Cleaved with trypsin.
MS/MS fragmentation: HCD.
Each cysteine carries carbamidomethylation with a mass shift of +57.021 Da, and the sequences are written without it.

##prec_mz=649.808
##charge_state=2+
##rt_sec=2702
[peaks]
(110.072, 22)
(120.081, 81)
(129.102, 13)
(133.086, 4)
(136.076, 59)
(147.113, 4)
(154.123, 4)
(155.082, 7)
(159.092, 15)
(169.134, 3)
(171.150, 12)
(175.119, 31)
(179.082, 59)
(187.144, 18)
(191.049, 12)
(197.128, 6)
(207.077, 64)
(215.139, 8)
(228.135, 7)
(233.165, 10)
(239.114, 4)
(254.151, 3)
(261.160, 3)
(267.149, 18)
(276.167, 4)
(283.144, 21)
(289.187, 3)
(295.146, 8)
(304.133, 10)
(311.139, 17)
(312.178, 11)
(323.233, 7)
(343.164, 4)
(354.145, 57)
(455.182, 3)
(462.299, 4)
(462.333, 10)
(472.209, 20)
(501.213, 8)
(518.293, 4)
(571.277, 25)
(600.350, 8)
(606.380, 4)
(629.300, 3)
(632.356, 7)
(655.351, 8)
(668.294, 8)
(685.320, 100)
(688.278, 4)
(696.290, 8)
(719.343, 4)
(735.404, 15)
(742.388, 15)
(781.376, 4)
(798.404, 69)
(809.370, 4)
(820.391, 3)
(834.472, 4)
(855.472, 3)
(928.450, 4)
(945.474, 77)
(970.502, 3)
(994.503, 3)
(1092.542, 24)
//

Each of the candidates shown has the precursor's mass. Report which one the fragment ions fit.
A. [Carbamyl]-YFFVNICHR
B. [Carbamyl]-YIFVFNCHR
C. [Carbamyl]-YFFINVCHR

C; [Carbamyl]-YFFINVCHR. Counting the matched b and y ions gives 9 for A, 5 for B and 12 for C.

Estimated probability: 90%
Labelled peaks: 175.12 y1, 312.18 y2, 472.21 y3, 571.28 y4, 685.32 y5, 343.16 y5++, 798.40 y6, 945.47 y7, 1092.54 y8, 207.08 b1, 354.15 b2, 501.21 b3, 455.18 y3-NH3, 668.29 y5-NH3, 781.38 y6-NH3, 928.45 y7-NH3, 179.08 a1, 228.14 int. IN, 233.17 int. FI-CO, 261.16 int. FI, 267.15 int. FF-CO, 295.15 int. FF, 110.07 imm H, 120.08 imm F, 136.08 imm Y